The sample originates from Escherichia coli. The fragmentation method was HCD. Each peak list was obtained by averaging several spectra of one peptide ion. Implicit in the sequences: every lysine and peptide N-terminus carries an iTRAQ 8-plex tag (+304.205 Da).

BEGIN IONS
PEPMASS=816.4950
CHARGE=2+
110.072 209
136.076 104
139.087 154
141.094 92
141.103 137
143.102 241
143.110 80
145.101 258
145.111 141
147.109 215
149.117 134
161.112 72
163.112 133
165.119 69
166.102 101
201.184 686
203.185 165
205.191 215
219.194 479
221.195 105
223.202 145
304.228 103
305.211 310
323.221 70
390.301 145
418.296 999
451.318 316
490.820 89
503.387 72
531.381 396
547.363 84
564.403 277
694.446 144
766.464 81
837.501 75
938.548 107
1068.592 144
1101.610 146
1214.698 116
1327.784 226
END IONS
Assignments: 136.076 -> immonium Y, 305.211 -> whole tag, 390.301 -> a1, 418.296 -> b1, 451.318 -> y1, 503.387 -> a2, 531.381 -> b2, 564.403 -> y2, 694.446 -> b3, 766.464 -> y4, 837.501 -> y5, 938.548 -> y6, 1068.592 -> b7, 1101.610 -> y7, 1214.698 -> y8
Proposed sequence: LIYTASDLK, confident
Elemental formula: C61[13C]14H126N16[15N]2O21
Calculated monoisotopic mass: 1630.9755 Da
Source protein: 3-hydroxydecanoyl-[acyl-carrier-protein] dehydratase (fabA, P0A6Q3)
Taxon: Escherichia coli